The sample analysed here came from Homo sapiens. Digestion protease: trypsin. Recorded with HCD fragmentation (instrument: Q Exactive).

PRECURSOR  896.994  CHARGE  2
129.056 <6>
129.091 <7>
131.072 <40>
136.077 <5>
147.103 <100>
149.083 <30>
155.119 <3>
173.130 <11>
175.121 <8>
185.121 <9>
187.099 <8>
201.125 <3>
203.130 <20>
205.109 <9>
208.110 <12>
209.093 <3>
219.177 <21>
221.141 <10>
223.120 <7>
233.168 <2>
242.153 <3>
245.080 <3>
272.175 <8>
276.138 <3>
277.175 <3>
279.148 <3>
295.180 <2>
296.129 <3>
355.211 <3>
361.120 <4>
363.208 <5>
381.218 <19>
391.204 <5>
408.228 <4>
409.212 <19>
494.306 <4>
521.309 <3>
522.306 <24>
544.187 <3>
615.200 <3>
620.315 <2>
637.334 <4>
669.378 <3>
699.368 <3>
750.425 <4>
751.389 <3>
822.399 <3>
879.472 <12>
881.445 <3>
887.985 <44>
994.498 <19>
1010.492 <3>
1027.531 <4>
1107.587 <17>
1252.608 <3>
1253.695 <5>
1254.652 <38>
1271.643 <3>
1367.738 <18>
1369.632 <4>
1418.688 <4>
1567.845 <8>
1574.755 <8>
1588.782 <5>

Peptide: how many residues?
A total of 15 residues.

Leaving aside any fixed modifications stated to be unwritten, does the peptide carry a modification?
No reportable modification.

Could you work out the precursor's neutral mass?
The calculation (m/z − 1.00728) × 2 returns 1791.973 Da.

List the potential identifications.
{"QPSIIFIDEIDSFLR": "firm"}

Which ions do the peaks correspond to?
175.121 y1; 522.306 y4; 637.334 y5; 750.425 y6; 879.472 y7; 994.498 y8; 1107.587 y9; 1254.652 y10; 1367.738 y11; 1567.845 y13; 1271.643 b11; 620.315 y5-17; 208.110 b2-18; 209.093 b2-17; 296.129 b3-17; 408.228 b4-18; 409.212 b4-17; 521.309 b5-18; 669.378 b6-17; 887.985 prec-18(2+)